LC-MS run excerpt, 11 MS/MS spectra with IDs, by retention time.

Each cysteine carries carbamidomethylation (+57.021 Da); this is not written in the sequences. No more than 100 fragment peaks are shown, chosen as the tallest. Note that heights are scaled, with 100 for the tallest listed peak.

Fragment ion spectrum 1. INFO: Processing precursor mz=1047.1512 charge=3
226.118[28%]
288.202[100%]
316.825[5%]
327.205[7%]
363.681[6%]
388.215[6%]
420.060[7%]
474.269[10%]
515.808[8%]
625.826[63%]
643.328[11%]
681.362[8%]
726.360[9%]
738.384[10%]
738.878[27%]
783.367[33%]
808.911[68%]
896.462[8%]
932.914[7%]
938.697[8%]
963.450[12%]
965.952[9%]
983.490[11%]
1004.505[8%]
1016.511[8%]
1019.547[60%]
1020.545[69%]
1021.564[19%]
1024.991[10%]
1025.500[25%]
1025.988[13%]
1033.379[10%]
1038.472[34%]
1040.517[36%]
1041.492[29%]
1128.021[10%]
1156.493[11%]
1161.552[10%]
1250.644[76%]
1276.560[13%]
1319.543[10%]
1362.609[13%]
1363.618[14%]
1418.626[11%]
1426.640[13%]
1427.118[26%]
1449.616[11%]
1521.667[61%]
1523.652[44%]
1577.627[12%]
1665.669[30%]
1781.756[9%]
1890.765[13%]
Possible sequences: {"TSNLSENCHLYEESPQPIGSLGHDADLR": "90%"}
Precursor error: +0.2 ppm
Assigned peaks: y2 = 288.202; y12 = 1250.644; y12++ = 625.826; y10 = 1040.517; y7 = 783.367; p-NH3+++ = 1041.492; b26++ = 1426.640; y24++ = 1362.609; b13 = 1577.627; b10 = 1156.493; y9 = 983.490; y4 = 474.269; b11 = 1319.543; y14++ = 738.384; y6 = 726.360; y8 = 896.462; y6++ = 363.681

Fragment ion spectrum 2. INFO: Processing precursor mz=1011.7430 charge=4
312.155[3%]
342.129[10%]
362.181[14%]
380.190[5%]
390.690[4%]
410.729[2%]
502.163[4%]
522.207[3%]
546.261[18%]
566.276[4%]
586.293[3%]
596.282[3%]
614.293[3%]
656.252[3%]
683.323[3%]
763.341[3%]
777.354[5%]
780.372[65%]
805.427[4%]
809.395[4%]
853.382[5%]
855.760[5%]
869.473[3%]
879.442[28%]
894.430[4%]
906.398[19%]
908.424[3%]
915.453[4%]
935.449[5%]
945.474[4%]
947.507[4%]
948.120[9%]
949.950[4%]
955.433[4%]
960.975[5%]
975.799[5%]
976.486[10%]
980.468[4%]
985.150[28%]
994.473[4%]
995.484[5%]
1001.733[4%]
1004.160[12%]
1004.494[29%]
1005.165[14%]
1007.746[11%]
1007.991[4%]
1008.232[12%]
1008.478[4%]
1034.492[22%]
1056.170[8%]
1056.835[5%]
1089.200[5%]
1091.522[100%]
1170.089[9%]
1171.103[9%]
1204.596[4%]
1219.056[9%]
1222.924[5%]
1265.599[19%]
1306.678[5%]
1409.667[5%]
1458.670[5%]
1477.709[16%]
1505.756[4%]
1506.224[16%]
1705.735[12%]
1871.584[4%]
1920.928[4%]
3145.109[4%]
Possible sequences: {"HLESFYEKPPPGLIKEDETKPEDCIPDVPGNEHAR": "90%"}
Precursor error: +1.4 ppm
Assigned peaks: y10 = 1091.522; y7 = 780.372; y27+++ isotope = 1004.494; y8 = 879.442; b25+++ = 985.150; b8 = 1034.492; b7 = 906.398; y10++ = 546.261; b3-H2O = 362.181; y27+++ = 1004.160; y15 = 1705.735; internal-PED = 342.129; b20++ = 1170.089; b22+++ = 855.760; b6 = 777.354; y15++ = 853.382; b3 = 380.190; y9 isotope = 995.484; y11 = 1204.596; y7++ = 390.690; y27++ = 1505.756; y9 = 994.473; b9++ = 566.276; internal-PEDC = 502.163; b5-H2O = 596.282; y16-H2O++ = 908.424; y7-NH3 = 763.341; internal-PDV = 312.155; y6 = 683.323; b5 = 614.293; a5 = 586.293

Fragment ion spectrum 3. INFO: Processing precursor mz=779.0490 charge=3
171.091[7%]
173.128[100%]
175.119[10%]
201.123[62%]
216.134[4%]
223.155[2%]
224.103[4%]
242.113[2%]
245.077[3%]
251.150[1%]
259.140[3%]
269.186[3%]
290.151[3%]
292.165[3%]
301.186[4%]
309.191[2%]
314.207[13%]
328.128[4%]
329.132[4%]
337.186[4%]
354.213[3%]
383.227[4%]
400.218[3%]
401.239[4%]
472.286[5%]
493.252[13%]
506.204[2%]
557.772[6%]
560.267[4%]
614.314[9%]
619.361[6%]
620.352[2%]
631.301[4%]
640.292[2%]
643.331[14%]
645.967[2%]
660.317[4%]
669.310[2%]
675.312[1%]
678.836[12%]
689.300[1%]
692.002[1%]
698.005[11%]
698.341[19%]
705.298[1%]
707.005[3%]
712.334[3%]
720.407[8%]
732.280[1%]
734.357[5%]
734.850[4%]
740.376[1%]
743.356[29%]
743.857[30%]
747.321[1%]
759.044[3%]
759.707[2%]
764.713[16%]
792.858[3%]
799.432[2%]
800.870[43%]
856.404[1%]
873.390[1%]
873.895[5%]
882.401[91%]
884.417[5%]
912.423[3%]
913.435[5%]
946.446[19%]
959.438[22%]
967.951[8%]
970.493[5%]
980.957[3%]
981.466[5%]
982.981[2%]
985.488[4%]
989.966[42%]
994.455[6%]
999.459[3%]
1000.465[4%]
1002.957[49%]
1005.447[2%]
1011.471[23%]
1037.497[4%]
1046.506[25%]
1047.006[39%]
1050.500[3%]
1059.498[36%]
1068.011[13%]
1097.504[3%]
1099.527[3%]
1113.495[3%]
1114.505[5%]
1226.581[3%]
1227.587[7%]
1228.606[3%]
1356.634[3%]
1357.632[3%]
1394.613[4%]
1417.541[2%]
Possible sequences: {"SILSK(carb)YDEELEGERPHSFR": "95%", "(carb)-SILSKYDEELEGERPHSFR": "5%"}
Positional isomers that this scan does not fully resolve.
Precursor error: +0.5 ppm
Assigned peaks, taking the likeliest candidate: a2 = 173.128; y14++ = 882.401; b2 = 201.123; y16-NH3++ = 1002.957; y13++ = 800.870; y17-NH3++ = 1059.498; y12++ isotope = 743.857; y12++ = 743.356; y16++ = 1011.471; y15-NH3++ = 959.438; y5 = 643.331; y8++ = 493.252; y17++ = 1068.011; b3 = 314.207; y11++ = 678.836; y1 = 175.119; y10++ = 614.314; y15++ = 967.951; y9++ = 557.772; y14-NH3++ = 873.895; y12-H2O++ = 734.357; y12-NH3++ = 734.850; y8 = 985.488; b4 = 401.239; b4-H2O = 383.227; internal-SK(carb) = 259.140; y6++ = 400.218; y9-NH3 = 1097.504; internal-DE = 245.077; y6 = 799.432; y14-H2O++ = 873.390

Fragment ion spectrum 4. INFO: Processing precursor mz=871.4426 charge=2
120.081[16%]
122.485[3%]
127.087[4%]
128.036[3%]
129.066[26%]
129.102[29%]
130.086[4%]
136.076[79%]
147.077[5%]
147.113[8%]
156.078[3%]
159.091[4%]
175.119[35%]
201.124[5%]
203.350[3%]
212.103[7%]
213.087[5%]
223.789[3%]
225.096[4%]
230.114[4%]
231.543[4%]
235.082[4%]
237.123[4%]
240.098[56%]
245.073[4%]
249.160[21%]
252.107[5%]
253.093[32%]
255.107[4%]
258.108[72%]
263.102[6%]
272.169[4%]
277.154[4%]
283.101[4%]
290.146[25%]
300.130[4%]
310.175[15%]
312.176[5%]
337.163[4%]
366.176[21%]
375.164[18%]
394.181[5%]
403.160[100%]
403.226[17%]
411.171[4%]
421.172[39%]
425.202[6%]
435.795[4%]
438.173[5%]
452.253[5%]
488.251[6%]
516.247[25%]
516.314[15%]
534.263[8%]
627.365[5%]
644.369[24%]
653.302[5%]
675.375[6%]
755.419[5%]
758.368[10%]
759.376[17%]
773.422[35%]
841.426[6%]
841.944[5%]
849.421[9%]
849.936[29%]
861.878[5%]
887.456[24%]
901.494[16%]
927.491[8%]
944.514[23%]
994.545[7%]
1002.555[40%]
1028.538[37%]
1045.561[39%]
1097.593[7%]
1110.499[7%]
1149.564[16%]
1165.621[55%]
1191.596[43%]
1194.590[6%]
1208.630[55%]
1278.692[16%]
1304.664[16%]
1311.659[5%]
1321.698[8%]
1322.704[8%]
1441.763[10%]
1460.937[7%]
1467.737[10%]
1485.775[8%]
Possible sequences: {"EQYLYTK(carb)EQLLDR": "99%"}
Precursor error: +1.4 ppm
Assigned peaks: b3-H2O = 403.160; imm(Y) = 136.076; b2 = 258.108; b2-H2O = 240.098; y9 = 1208.630; y9-NH3 = 1191.596; y8 = 1045.561; b3 = 421.172; y8-NH3 = 1028.538; y6 = 773.422; y1 = 175.119; b4-H2O = 516.247; y2 = 290.146; y5 = 644.369; y7 = 944.514; internal-YL-CO = 249.160; y3 = 403.226; y4 = 516.314; y11-NH3 = 1467.737; y10 isotope = 1322.704; y7-NH3 = 927.491; y10 = 1321.698; b4 = 534.263; a2 = 230.114; internal-YL = 277.154

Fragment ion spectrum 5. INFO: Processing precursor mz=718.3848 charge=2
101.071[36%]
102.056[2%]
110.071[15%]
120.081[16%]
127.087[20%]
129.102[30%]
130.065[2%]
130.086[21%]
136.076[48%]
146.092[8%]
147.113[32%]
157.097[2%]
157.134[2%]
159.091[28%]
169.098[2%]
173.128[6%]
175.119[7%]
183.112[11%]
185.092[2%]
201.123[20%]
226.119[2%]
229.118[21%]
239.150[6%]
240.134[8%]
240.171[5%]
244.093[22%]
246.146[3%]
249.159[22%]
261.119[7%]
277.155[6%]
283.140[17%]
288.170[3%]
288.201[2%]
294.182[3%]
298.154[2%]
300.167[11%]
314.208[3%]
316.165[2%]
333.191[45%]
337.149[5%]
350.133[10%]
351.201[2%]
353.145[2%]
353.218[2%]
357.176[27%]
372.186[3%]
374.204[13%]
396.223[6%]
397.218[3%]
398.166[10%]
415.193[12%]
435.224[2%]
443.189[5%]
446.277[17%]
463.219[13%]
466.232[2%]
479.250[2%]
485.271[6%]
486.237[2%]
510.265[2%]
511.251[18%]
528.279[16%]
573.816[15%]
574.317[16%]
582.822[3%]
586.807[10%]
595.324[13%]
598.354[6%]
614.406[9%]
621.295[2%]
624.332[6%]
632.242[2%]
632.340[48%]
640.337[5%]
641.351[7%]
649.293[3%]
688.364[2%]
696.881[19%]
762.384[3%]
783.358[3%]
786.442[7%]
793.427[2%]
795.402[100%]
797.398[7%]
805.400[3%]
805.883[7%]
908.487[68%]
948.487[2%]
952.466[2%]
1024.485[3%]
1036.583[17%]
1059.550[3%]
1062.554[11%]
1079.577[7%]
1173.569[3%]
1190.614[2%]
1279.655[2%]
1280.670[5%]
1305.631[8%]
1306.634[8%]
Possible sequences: {"(carb)-IDQKIYGELWK": "85%", "IDQK(carb)IYGELWK": "15%"}
Positional isomers that this scan does not fully resolve.
Precursor error: +3.0 ppm
Assigned peaks, taking the likeliest candidate: y6 = 795.402; y7 = 908.487; imm(Y) = 136.076; y5 = 632.340; y2 = 333.191; imm(Q) = 101.071; y1 = 147.113; a1 = 129.102; imm(W) = 159.091; internal-IY-CO = 249.159; internal-DQ = 244.093; y1-NH3 = 130.086; b4-NH3 = 511.251; y8 = 1036.583; y3 = 446.277; b4 = 528.279; y9-H2O++ isotope = 574.317; y9-H2O++ = 573.816; internal-IYGE = 463.219; internal-YGE = 350.133; internal-IY = 277.155; b5-NH3 = 624.332; internal-DQKI = 485.271; y10++ = 640.337; y9++ = 582.822; a3 = 372.186; imm(E) = 102.056; internal-GELW = 486.237; y10 = 1279.655; b1 = 157.097; y2-NH3 = 316.165; b4-H2O = 510.265

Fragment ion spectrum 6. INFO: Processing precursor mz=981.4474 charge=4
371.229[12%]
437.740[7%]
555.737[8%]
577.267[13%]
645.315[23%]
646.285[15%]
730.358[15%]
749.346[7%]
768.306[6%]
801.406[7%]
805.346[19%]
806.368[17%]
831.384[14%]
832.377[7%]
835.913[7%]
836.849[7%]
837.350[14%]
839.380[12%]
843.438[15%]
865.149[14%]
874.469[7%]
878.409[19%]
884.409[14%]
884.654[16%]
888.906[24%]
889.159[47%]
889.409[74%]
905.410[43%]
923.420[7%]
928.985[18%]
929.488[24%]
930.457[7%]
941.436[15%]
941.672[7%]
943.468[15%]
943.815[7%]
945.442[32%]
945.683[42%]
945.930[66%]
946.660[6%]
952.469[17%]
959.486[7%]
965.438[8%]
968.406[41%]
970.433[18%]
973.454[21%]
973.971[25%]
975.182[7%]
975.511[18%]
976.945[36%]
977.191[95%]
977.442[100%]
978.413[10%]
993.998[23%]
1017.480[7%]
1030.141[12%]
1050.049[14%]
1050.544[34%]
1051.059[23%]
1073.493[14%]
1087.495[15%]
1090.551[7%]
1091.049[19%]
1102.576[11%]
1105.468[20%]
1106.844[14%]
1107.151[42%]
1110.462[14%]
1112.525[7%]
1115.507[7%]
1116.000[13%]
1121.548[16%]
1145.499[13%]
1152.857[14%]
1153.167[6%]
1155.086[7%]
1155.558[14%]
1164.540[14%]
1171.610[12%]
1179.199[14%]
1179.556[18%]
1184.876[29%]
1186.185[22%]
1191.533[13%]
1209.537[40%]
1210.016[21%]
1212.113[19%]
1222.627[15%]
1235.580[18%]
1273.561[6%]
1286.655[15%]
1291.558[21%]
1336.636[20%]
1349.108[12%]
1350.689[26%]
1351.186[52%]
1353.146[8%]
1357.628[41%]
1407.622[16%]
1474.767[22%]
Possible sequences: {"GSPEPHTMICVPAKEDFLQLHEDWHYCGPQESK": "90%"}
Precursor error: +1.4 ppm
Assigned peaks: p-NH3++++ isotope = 977.442; p-NH3++++ = 977.191; y22+++ = 905.410; y8 = 968.406; y22++ = 1357.628; b11 = 1209.537; p-H2O++++ = 976.945; y29+++ = 1184.876; y6 = 645.315; y10 = 1291.558; y9 = 1105.468; y7 = 805.346; y10++ = 646.285; y17++ = 1087.495; b10 = 1110.462; y27+++ = 1106.844; b8 = 837.350; b11-H2O = 1191.533; y22-NH3++ = 1349.108; b10++ = 555.737; y13++ = 836.849; y20++ = 1273.561; y12++ = 768.306

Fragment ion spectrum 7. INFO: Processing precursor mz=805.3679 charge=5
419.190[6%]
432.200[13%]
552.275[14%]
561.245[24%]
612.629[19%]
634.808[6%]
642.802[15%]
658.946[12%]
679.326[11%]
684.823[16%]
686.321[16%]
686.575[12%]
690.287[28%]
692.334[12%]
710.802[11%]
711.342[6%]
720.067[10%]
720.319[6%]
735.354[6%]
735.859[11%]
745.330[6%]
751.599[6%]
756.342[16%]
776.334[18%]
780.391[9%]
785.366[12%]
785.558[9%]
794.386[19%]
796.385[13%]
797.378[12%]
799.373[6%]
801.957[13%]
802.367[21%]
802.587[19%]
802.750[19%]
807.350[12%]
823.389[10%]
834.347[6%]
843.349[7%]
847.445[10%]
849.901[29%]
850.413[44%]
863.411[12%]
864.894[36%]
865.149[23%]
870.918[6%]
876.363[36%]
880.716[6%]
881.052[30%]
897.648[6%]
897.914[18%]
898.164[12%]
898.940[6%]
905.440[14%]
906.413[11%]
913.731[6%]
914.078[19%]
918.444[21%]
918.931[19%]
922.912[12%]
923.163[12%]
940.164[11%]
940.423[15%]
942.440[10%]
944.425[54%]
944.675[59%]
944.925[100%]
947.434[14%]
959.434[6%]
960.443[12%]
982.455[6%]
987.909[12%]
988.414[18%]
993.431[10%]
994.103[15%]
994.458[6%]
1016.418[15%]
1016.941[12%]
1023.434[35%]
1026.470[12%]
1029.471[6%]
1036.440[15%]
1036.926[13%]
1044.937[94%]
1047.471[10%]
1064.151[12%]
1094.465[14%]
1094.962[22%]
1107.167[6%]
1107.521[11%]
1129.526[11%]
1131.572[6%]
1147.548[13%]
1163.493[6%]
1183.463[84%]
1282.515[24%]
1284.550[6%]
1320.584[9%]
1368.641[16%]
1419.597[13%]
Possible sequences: {"TFSTMHELVTHVSVEHVGGPEQSNHVCFWEECPR": "99%"}
Precursor error: +2.4 ppm
Assigned peaks: y17++ = 1044.937; y8 = 1183.463; y6 = 876.363; y7 = 1023.434; b15++ = 849.901; y5 = 690.287; y4 = 561.245; y9 = 1282.515; y18++ isotope = 1094.962; b16++ = 918.444; b16+++ = 612.629; y15++ isotope = 988.414; b11++ = 642.802; y17-NH3++ = 1036.440; y16++ = 1016.418; y18++ = 1094.465; b8 = 947.434; y3 = 432.200; p-NH3^5 = 801.957; b10 = 1147.548; y10 = 1419.597; b12++ = 692.334; y15++ = 987.909; y15+++ = 658.946; b10-H2O = 1129.526; b13++ = 735.859; y22++ = 1320.584; y22+++ = 880.716; y23+++ = 913.731; y24+++ = 959.434; b7 = 834.347; b4-H2O = 419.190

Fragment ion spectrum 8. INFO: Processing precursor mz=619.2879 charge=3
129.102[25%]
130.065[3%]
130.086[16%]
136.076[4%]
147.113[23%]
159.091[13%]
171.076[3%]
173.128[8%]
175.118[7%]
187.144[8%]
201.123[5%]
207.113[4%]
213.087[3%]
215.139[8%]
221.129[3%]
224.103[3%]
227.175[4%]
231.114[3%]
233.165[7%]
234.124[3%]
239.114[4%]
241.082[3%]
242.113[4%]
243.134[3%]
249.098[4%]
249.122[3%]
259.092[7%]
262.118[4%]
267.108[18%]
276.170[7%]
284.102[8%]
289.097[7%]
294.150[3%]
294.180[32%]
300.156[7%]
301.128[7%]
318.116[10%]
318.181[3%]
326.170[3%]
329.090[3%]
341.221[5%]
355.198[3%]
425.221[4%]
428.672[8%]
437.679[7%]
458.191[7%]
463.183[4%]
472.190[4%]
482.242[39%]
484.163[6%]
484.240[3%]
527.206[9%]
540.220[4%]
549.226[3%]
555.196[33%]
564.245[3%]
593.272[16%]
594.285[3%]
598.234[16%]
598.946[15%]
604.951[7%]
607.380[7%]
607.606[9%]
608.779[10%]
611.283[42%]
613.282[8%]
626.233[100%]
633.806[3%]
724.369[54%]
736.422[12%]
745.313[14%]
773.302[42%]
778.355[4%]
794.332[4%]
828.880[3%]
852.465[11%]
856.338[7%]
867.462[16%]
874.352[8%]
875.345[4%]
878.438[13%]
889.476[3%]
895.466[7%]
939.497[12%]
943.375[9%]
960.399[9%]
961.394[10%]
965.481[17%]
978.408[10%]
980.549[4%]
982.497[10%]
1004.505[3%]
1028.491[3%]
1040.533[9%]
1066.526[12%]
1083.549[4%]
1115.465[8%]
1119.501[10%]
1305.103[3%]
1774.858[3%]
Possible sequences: {"HECGAAFTSK(carb)LEGMFK": "99%"}
Precursor error: +1.4 ppm
Assigned peaks: b6 = 626.233; y6 = 724.369; y5 = 611.283; b7 = 773.302; y4 = 482.242; b5 = 555.196; y2 = 294.180; y1-H2O = 129.102; y1 = 147.113; b2 = 267.108; y8-NH3 = 965.481; y5-H2O = 593.272; y1-NH3 = 130.086; a6 = 598.234; a7 = 745.313; y7-NH3 = 878.438; y9-NH3 = 1066.526; y8 = 982.497; b9-H2O = 943.375; a5 = 527.206; p-H2O+++ = 613.282; internal-LE-CO = 215.139; b10-NH3 = 1115.465; b8 = 874.352; b8-H2O++ = 428.672; b8-H2O = 856.338; y2-H2O = 276.170; internal-LEG = 300.156; internal-CGA = 289.097; y7 = 895.466; b8++ = 437.679; b4 = 484.163; y3 = 425.221; b2-H2O = 249.098; b9-H2O++ = 472.190; a2 = 239.114; y9 = 1083.549; internal-FT = 249.122; internal-FT-CO = 221.129; internal-LE = 243.134; internal-FT-H2O = 231.114

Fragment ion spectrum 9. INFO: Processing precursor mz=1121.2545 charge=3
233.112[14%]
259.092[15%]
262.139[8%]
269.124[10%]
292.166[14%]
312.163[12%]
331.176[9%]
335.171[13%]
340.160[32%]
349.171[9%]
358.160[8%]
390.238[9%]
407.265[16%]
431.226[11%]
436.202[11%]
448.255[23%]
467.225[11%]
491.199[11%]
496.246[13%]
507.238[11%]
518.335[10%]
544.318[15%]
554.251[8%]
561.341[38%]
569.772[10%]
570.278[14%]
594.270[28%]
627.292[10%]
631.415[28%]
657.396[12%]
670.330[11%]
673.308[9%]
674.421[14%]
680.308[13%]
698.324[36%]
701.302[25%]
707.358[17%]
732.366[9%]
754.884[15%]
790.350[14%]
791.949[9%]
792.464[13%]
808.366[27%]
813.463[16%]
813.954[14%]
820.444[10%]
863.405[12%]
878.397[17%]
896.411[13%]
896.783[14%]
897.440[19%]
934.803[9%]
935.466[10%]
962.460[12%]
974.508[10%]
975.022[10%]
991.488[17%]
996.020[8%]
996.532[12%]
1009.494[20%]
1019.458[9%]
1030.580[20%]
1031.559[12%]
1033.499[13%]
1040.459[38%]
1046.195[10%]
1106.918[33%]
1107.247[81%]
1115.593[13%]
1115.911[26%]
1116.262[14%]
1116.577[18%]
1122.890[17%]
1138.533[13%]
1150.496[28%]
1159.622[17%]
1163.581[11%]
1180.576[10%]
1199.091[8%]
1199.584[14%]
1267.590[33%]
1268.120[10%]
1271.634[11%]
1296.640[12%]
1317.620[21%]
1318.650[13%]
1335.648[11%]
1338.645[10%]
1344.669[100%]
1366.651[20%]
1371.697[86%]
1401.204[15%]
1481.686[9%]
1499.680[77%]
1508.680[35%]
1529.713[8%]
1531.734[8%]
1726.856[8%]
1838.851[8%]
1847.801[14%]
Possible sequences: {"(carb)-ILYKLPGHAGSINEVAFHPDEPIIISASSDK": "95%"}
Precursor error: +1.9 ppm
Assigned peaks: y26++ = 1344.669; y13 = 1371.697; b4 = 561.341; y6 = 594.270; y10 = 1030.580; y7 = 707.358; y11 = 1159.622; y27++ = 1401.204; y14++ = 754.884; b4-NH3 = 544.318; y23++ isotope = 1199.584; b5 = 674.421; p-NH3+++ = 1115.593; b5-NH3 = 657.396; y5 = 507.238; y4 = 436.202; y26-H2O++ = 1335.648; b23++ = 1271.634; y22++ = 1163.581; y8 = 820.444; internal-LYKL = 518.335; y3 = 349.171; y23++ = 1199.091; y16 = 1726.856; b18++ = 996.020; y2 = 262.139

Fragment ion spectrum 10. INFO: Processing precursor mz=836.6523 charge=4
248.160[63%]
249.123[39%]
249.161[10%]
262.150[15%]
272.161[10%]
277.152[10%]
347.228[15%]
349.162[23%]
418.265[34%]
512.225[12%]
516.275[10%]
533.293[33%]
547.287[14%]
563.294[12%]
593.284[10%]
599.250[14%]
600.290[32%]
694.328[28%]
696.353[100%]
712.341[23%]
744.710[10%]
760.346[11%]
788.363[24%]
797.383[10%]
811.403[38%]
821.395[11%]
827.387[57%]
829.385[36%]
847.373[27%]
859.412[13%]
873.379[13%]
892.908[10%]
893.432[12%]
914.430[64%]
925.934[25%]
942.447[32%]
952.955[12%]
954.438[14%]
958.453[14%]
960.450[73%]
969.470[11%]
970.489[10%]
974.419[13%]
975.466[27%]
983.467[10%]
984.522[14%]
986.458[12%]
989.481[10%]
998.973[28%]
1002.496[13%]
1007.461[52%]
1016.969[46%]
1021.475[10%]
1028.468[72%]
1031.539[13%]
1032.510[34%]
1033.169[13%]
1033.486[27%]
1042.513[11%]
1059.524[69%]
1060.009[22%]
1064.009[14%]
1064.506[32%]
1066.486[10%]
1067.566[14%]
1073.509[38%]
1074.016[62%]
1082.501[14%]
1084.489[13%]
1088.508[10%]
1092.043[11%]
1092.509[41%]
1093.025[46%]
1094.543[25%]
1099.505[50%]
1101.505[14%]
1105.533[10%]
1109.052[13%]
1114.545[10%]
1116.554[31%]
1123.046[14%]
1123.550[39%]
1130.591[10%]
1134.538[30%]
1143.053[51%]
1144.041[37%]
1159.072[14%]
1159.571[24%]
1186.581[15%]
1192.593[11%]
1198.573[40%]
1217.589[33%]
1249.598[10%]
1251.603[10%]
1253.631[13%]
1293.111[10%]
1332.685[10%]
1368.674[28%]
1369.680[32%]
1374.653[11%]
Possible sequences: {"TFPNHYSIVTGLYEESHGIVANSMYDAVTK": "99%"}
Precursor error: -2.0 ppm
Assigned peaks: y6 = 696.353; b8 = 960.450; y9 = 1028.468; b9 = 1059.524; y8 = 914.430; y2 = 248.160; b19++ isotope = 1074.016; y7 = 827.387; y18++ = 1007.461; y21++ = 1143.053; y10 = 1099.505; b18++ = 1016.969; y20++ = 1092.509; y11 = 1198.573; b2 = 249.123; b19++ = 1073.509; y4 = 418.265; y28+++ = 1032.510; b11 = 1217.589; y5 = 533.293; b8-H2O = 942.447; b11-H2O++ = 600.290; y13 isotope = 1369.680; b19-H2O++ = 1064.506; y21-NH3++ = 1134.538; y13 = 1368.674; b7 = 847.373; y17++ = 925.934; y15-NH3++ = 788.363; internal-PNHYSI = 712.341; internal-PNH = 349.162; y3 = 347.228; b20++ = 1123.046; y19++ = 1064.009; internal-PNHY = 512.225; b9-NH3 = 1042.513; b6 = 760.346; y22++ = 1192.593; internal-LY-CO = 249.161; internal-LY = 277.152; b29+++ = 1066.486; y5-NH3 = 516.275; internal-TGL = 272.161; b20-NH3++ = 1114.545

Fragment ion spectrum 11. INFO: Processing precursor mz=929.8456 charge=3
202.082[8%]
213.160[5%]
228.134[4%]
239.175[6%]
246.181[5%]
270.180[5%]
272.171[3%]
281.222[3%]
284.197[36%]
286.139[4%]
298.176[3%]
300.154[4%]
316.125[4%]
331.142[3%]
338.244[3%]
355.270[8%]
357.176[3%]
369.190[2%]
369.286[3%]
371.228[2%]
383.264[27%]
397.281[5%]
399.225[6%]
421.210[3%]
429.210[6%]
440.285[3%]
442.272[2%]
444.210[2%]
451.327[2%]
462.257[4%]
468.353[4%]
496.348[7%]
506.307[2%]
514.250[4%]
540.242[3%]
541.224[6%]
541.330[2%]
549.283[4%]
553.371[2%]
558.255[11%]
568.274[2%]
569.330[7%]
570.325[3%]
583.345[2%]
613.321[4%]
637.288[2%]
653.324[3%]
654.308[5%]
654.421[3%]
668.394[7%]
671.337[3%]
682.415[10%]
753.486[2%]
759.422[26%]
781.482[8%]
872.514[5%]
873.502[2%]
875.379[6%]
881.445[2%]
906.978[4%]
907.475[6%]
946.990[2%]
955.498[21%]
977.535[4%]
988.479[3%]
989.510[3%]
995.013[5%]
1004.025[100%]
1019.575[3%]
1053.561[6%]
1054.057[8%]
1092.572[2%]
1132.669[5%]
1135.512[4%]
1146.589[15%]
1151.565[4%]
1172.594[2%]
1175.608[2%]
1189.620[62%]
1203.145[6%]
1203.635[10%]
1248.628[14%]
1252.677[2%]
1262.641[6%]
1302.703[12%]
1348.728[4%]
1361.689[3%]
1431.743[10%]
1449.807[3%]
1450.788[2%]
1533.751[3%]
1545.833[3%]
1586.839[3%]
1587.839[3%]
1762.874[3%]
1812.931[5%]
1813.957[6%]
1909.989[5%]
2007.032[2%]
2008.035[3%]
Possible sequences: {"GLIVLGEVPPPEHTTDLFLPLSSEVK": "99%"}
Precursor error: +1.6 ppm
Assigned peaks: y18++ = 1004.025; b3 = 284.197; b4 = 383.264; y7 = 759.422; y17++ = 955.498; y21++ = 1146.589; b7 = 682.415; a4 = 355.270; y19++ isotope = 1054.057; b8 = 781.482; b5 = 496.348; y16++ isotope = 907.475; y19++ = 1053.561; y22++ = 1203.145; internal-VLGE = 399.225; y10 = 1132.669; internal-VLG = 270.180; y16 = 1812.931; y17 = 1909.989; y8 = 872.514; y2 = 246.181; y18-H2O++ = 995.013; internal-IV = 213.160; internal-PLSSE = 514.250; internal-GEV = 286.139; y16++ = 906.978; a5 = 468.353; internal-LGE = 300.154; internal-PLSSEV = 613.321; y12 = 1348.728; y5 = 549.283; y4 = 462.257; internal-PPPE = 421.210; y14 isotope = 1587.839; y9 = 1019.575; a7 = 654.421; y18 isotope = 2008.035; y14 = 1586.839; internal-PLS = 298.176; b6 = 553.371; y23++ = 1252.677; a8 = 753.486; y17-NH3++ = 946.990; y18 = 2007.032

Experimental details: The sample comes from Homo sapiens. Recorded for this sample: strain: LoVo. The proteins underwent trypsin digestion. Frag. method: HCD.